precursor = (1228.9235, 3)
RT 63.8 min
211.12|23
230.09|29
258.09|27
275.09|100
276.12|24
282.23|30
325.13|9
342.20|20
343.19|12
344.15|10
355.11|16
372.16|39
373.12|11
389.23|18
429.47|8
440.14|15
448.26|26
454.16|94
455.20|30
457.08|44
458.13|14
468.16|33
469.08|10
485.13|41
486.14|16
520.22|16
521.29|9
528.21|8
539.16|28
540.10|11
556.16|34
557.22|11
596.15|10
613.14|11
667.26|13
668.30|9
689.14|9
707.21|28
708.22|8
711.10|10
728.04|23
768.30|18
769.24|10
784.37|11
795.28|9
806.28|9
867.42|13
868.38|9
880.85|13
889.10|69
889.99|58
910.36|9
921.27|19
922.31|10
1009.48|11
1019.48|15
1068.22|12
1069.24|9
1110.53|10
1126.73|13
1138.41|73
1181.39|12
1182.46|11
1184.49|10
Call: C(+57.02)NPLAGDPEDSYDVDFIPIGTGKNEIVTFMLEK
Probability correct: 99%
Modifications: carbamidomethylation on C1 | Formula: C163H250N38O55S2 | Calculated mass: 3683.7375 Da | Mass error: +3.0 ppm | Intensity explained: 48% | Bond coverage: 12 of 32 | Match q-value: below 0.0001 | From protein: Kanosamine-6-phosphate phosphatase (ntdB, O07565) | Residues: 187-219 | Taxon: Bacillus subtilis
Fragment ions: y2 at 276.12, y3 at 389.23, y4 at 520.22, y5 at 667.26, y6 at 768.30, y7 at 867.42, y16^2 at 889.10, b2 at 275.09, b3 at 372.16, b4 at 485.13, b5 at 556.16, b6 at 613.14, b4-17 at 468.16, b5-17 at 539.16, b6-17 at 596.15, b11-18 at 1138.41, a5 at 528.21, y2-18 or b2-17 at 258.09, b3+i at 373.12, b4-17+i at 469.08, b4+i at 486.14, b5-17+i at 540.10, b5+i at 557.22, y6+i at 769.24, y7+i at 868.38

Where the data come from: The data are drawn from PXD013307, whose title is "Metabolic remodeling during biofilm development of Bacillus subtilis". Sample origin: Bacillus subtilis subsp. subtilis NCIB 3610 = ATCC 6051 = DSM 10. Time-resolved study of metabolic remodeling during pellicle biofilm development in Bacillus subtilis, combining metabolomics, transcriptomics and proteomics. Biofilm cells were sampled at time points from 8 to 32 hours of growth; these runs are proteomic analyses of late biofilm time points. The sample: strain: NCIB 3610; material: pellicle biofilm cells; time: 32 h. Digestion of the proteins employed trypsin. Precursor fragmentation: HCD. The fragment scans are low resolution (about ±0.5 m/z).